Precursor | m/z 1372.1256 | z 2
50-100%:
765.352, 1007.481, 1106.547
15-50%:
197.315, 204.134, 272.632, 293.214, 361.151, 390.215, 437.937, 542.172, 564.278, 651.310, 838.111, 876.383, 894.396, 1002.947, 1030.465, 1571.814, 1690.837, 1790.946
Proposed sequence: FGSNDVTTAHSDYEIVLEGGSSSWGK
Match confidence: 90%
Other contenders: none close
PTMs: none; Calculated mass: 2742.2409 Da; Precursor error: -1.6 ppm; Backbone bonds with an ion: 9 of 25; Protein match: Bacteriochlorophyll a protein (fmoA, Q46393); Position in protein: 4-29; Taxon: Chlorobaculum tepidum; Observed mass: 2742.237 Da; Order not shown by the fragments: F1-H10, S11-I15, G25-K26
Peak annotations: 765.352 (y8), 1007.481 (y10), 1106.547 (y11), 1030.465 (b10), 390.215 (y3), 894.396 (y9), 204.134 (y2), 651.310 (y6), 361.151 (internal-SSW), 564.278 (y5)

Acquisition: Organism of origin: Chlorobaculum tepidum TLS. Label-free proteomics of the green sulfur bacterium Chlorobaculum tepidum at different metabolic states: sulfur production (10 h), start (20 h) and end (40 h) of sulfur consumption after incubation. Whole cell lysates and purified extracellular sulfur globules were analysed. Sample details: material: whole cell lysate; time: 40 hours post incubation. Proteins were proteolysed with trypsin. Fragmentation | HCD.